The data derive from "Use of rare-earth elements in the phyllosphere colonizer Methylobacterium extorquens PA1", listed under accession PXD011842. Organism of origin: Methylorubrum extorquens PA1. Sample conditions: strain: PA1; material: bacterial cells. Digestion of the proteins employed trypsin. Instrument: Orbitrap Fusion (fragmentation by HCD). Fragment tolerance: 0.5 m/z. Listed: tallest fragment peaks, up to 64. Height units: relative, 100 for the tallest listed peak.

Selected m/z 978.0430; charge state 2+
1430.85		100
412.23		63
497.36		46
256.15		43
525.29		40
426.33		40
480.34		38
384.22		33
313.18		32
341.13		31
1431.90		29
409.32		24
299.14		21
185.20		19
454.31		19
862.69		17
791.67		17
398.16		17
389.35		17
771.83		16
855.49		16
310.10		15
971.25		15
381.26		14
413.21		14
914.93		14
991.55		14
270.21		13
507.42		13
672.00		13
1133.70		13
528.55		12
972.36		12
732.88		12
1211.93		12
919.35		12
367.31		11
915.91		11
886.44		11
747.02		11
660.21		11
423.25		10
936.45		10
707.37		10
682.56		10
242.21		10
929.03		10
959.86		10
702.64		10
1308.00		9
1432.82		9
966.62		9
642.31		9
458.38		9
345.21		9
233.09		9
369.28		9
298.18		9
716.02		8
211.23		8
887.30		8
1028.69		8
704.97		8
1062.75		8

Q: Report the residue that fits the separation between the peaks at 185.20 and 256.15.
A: Between the peaks lies a gap of 70.95, matching alanine (A), for which the residue mass is 71.04.

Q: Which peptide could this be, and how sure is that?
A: LAALGVPAEAAEAFWLAVR
P(correct): 0.99
Competing matches: none

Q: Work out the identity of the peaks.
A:
1430.85	y13
497.36	a6
256.15	b3
525.29	b6
426.33	b5
1431.90	y13 13C
185.20	b2
862.69	y7
791.67	y6
991.55	y8
507.42	b6-H2O
1133.70	y10
458.38	y4
345.21	y3
369.28	b4
716.02	y13^2
1062.75	y9

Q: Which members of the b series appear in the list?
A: b2, b3, b4, b5 and b6.

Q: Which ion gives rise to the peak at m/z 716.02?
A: At m/z 716.02: y13^2, corresponding to the last 13 residues (PAEAAEAFWLAVR), charge 2+.

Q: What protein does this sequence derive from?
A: Glutamate--tRNA ligase 2 (gltX2, A9W982), residues 328 to 346.